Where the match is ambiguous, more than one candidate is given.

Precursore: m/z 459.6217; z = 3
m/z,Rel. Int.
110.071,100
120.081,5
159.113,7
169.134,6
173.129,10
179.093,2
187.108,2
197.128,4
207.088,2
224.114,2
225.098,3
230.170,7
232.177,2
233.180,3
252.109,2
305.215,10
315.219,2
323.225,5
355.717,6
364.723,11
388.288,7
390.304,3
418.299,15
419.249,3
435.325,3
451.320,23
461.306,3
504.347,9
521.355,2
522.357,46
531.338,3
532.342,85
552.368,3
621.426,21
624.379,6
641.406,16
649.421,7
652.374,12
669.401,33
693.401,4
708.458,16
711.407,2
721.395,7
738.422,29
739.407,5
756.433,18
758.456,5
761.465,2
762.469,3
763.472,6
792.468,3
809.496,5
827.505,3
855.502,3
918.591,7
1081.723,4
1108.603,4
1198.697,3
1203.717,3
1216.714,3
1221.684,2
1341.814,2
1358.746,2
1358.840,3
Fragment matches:
m/z 451.320: y1
m/z 522.357: y2
m/z 621.426: y3
m/z 708.458: y4
m/z 418.299: b1
m/z 532.342: b2
m/z 669.401: b3
m/z 756.433: b4
m/z 855.502: b5
m/z 827.505: y5-H2O
m/z 652.374: b3-NH3
m/z 738.422: b4-H2O
m/z 739.407: b4-NH3
m/z 419.249: b5-H2O++
m/z 390.304: a1
m/z 504.347: a2
m/z 641.406: a3
m/z 159.113: SV-CO internal
m/z 187.108: SV internal
m/z 207.088: HS-H2O internal
m/z 224.114: NH-CO internal
m/z 225.098: HS internal
m/z 252.109: NH internal
m/z 110.071: imm H
m/z 305.215: tag ion
Candidates:
1. [+304.2071]-LNHSVAK[+304.2071] | 99%
Modifications: a TMTpro tag on the N-terminus and a TMTpro tag on K7; Formula: C49[13C]14H107N13[15N]4O16; Monoisotopic mass: 1375.8433 Da; Precursor mass error: -0.0 ppm; Cleavages seen: 6 of 6; Measured neutral mass: 1375.843 Da

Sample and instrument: The sample is from Rattus norvegicus. Experimental condition: material: hippocampus; time: young adult (8 weeks old at start); tmt mix: ethanol gavage and water gavage rats; fraction: 12. Proteins were proteolysed with trypsin. Note that the instrument was Q Exactive HF.